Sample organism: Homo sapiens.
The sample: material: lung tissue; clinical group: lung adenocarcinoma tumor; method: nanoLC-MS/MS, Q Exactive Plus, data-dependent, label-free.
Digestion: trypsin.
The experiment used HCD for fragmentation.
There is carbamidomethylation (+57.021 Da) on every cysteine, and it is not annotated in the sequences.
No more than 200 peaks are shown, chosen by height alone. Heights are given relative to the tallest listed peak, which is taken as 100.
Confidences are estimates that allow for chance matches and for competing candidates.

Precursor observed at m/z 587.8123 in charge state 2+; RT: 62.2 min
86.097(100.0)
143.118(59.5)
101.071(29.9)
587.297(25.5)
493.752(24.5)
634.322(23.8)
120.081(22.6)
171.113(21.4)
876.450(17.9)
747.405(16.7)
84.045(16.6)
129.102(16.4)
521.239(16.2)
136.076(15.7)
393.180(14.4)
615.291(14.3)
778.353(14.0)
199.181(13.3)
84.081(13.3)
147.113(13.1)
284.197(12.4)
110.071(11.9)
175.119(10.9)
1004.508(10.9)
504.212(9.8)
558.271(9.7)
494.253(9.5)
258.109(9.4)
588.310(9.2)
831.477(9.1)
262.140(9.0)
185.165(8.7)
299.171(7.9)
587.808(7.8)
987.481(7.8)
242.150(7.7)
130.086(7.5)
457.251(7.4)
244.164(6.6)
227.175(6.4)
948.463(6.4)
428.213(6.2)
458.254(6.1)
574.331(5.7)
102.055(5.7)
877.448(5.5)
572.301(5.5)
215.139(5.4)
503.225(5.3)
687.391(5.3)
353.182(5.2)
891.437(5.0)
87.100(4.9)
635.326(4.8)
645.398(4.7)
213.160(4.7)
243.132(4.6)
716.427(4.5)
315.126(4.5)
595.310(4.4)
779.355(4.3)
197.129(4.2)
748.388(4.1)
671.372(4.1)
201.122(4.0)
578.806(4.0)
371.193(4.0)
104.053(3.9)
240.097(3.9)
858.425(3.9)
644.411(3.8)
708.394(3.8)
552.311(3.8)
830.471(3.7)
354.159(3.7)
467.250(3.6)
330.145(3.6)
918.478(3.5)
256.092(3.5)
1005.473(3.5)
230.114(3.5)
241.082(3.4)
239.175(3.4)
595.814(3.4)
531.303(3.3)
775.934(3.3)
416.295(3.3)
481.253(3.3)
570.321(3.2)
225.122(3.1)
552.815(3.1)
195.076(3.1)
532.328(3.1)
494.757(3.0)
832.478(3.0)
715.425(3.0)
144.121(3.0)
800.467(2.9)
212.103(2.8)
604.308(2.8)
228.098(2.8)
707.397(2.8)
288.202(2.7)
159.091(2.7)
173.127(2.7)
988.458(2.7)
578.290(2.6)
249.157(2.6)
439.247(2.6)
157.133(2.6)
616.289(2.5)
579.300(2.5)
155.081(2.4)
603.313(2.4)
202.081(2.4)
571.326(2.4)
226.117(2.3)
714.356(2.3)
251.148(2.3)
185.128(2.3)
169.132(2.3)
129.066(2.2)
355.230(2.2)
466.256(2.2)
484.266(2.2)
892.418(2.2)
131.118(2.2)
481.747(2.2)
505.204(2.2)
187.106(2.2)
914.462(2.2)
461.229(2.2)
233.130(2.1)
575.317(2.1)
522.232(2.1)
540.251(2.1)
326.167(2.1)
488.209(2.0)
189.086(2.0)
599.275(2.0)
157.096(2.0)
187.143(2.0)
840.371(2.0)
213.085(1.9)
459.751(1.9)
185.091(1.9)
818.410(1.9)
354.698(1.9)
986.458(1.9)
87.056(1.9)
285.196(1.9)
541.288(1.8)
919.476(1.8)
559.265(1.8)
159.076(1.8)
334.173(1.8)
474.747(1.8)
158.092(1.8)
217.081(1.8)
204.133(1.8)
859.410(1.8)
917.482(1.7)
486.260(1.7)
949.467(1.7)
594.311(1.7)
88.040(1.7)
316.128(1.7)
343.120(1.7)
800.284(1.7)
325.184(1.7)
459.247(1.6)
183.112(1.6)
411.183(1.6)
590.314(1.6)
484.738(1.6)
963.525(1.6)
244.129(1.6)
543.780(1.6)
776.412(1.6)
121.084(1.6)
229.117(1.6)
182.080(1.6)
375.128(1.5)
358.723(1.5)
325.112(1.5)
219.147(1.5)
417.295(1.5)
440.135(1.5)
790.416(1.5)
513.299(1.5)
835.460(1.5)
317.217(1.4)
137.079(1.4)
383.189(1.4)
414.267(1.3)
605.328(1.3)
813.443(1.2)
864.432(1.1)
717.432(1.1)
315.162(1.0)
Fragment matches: 147.113 (y1), 262.140 (y2), 393.180 (y3), 521.239 (y4), 634.322 (y5), 747.405 (y6), 876.450 (y7), 1004.508 (y8), 171.113 (b2), 299.171 (b3), 428.213 (b4), 129.102 (y1-18), 130.086 (y1-17), 244.129 (y2-18), 503.225 (y4-18), 504.212 (y4-17), 987.481 (y8-17), 493.752 (y8-18(2+)), 411.183 (b4-17), 143.118 (a2), 578.806 (prec-18(2+)), 587.808 (prec(2+)), 199.181 (int(II-28)), 215.139 (int(EI-28)), 225.122 (int(EI-18)), 227.175 (int(II)), 230.114 (int(QE-28)), 240.097 (int(QE-18)), 242.150 (int(IQ)), 243.132 (int(EI)), 258.109 (int(QE)), 353.182 (int(IQE-18)), 371.193 (int(IQE)), 84.045 (imm. E-18), 84.081 (imm. K-17), 86.097 (imm. L/I), 101.071 (imm. Q), 102.055 (imm. E), 104.053 (imm. M), 87.100 (imm. L/I M+1), 144.121 (a2 M+1), 494.253 (y8-18(2+) M+1), 494.757 (y8-18(2+) M+2), 588.310 (prec(2+) M+1), 635.326 (y5 M+1), 877.448 (y7 M+1)
Best hit: GIQEIIQMN(deam)K [almost certain, 99%]
Modifications: deamidation on N9 | Mass error: +3.1 ppm | Explained intensity: 52% | Backbone bonds with an ion: 8 of 9 | Source protein: Sodium- and chloride-dependent neutral and basic amino acid transporter B(0+) (SLC6A14, Q9UN76) | Position in protein: 181-190 | Residues whose order the peaks leave open: G1-I2